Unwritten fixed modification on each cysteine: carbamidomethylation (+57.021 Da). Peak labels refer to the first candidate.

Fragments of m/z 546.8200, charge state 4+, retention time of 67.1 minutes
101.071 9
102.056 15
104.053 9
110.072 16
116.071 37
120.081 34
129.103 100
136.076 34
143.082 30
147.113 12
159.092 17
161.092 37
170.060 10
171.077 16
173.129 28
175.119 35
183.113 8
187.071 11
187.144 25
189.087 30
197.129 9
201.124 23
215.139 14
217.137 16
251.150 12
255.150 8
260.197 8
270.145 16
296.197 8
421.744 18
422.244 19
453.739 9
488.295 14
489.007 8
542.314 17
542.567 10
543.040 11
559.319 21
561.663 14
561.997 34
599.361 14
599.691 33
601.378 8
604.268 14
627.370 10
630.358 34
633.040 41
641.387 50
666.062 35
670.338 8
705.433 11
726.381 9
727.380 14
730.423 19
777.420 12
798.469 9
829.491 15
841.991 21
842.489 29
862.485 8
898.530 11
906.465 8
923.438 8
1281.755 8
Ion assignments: 101.071 = imm Q, 102.056 = imm E, 159.092 = imm W, 161.092 = a2, 171.077 = b2-H2O, 175.119 = y1, 189.087 = b2, 270.145 = b3-H2O, 488.295 = y4, 542.314 = p-H2O++++, 542.567 = p-NH3++++, 561.663 = y14+++, 599.361 = y15+++, 601.378 = y5, 633.040 = y16+++, 641.387 = y11++, 666.062 = y17+++, 705.433 = y12++, 730.423 = y6, 798.469 = y13++, 829.491 = y7, 841.991 = y14++, 842.489 = y14++ M+1, 898.530 = y15++, 1281.755 = y11
Candidates, best first:
#1 STVTLSWKPVQKVEIGQKR (99%)
Molecular formula: C98H166N28O28; Error: +3.8 ppm; Intensity explained: 41%; Source protein: Apoptosis inhibitor 5 (API5, Q9BZZ5); Location: 437-455; Precursor neutral mass: 2183.251 Da; Order taken from the database: S1-T2, P9-K12, G16-K18

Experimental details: The sample analysed here came from Homo sapiens. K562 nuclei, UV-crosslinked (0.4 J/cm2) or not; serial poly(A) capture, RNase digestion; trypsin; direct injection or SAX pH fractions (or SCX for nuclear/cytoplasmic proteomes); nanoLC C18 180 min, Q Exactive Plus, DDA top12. Experimental condition: strain: K562; material: cytoplasmic fraction; extract: total protein; method: nanoLC-MS/MS Q Exactive Plus, data-dependent; fraction: unfractionated. The enzyme used for digestion was trypsin. Ion dissociation was performed by HCD.